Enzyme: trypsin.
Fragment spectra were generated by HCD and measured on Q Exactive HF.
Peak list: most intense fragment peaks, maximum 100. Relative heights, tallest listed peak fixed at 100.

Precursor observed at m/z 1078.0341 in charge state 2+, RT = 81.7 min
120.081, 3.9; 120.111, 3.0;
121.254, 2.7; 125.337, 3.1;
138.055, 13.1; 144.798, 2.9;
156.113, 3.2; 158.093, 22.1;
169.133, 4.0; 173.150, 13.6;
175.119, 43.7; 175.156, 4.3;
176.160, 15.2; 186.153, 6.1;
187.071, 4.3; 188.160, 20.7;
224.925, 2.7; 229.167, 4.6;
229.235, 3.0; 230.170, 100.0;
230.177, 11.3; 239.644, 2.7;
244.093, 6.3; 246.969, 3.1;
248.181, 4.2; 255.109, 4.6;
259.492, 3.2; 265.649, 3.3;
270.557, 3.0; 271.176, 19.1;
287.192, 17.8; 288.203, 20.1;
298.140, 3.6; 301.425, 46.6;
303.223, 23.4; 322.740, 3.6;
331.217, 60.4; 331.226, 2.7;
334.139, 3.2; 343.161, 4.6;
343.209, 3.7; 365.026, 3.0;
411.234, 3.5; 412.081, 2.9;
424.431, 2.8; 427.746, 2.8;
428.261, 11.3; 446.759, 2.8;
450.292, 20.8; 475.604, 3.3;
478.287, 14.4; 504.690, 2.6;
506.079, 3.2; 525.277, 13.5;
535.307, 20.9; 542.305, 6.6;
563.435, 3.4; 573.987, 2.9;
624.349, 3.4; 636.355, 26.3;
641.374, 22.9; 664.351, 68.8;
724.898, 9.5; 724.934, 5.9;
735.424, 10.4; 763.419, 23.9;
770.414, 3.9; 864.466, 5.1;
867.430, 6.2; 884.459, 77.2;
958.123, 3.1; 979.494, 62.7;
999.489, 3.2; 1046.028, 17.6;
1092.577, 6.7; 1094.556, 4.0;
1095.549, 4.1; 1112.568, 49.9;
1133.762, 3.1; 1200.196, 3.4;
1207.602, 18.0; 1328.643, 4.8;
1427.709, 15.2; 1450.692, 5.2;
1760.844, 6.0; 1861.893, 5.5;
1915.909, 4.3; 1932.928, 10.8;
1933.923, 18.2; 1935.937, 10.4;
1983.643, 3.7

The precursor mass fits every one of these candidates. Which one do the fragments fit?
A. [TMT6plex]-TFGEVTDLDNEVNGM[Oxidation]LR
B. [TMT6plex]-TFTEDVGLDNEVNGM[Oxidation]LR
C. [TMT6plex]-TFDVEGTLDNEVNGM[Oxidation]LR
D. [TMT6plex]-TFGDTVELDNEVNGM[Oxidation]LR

Pick A, [TMT6plex]-TFGEVTDLDNEVNGM[Oxidation]LR.

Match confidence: 99%
Fragment ions:
- 175.119: y1 +R
- 288.203: y2 +L
- 331.217: b1 +[TMT6plex]-T
- 478.287: b2 +F
- 535.307: b3 +G
- 664.351: b4 +E
- 763.419: b5 +V
- 864.466: b6 +T
- 979.494: b7 +D
- 1092.577: b8 +L
- 1207.602: b9 +D
- 1450.692: b11 +NE
- 158.093: y1-17
- 271.176: y2-17
- 428.261: y4-64
- 542.305: y5-64
- 641.374: y6-64
- 770.414: y7-64
- 884.459: y8-64
- 999.489: y9-64
- 1112.568: y10-64
- 1328.643: y12-64
- 1427.709: y13-64
- 1760.844: y16-64
- 303.223: a1
- 450.292: a2
- 636.355: a4
- 735.424: a5
- 1046.028: parent-64(2+)
- 334.139: internal FGE
- 343.161: internal LDN
- 120.081: Imm-F
- 230.170: cleaved tag